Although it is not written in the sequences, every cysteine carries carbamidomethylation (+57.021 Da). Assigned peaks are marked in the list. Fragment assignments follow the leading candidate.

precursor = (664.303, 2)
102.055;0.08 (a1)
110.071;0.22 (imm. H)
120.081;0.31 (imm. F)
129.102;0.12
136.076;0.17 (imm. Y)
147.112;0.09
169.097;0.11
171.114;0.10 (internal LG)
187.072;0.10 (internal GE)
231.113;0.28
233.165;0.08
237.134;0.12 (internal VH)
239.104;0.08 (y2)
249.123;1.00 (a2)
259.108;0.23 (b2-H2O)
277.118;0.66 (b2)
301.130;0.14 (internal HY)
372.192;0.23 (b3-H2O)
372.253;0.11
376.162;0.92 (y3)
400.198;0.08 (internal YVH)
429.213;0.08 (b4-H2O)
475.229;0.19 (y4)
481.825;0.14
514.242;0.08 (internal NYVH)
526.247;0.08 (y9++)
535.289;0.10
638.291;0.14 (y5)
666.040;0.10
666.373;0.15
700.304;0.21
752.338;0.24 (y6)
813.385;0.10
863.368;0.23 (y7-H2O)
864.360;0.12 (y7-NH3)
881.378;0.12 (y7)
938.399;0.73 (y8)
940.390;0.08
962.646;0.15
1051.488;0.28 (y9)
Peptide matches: {"EFLGENYVHYG": 0.99}
Theoretical neutral mass: 1326.5881 Da | Bond coverage: 8 of 10 | Measured neutral mass: 1326.591 Da | Peptide ends: one end was not made by the enzyme | Order not fixed by the main ion series: E1-F2, Y10-G11

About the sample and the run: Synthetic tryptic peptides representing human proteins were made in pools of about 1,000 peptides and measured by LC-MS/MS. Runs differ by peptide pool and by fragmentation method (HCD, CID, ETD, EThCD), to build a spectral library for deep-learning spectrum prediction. Conditions of this sample: run type: standard; material: synthetic tryptic peptide pool. MS/MS on Orbitrap Fusion ETD, fragmentation by HCD. Origin: chemical peptide synthesis.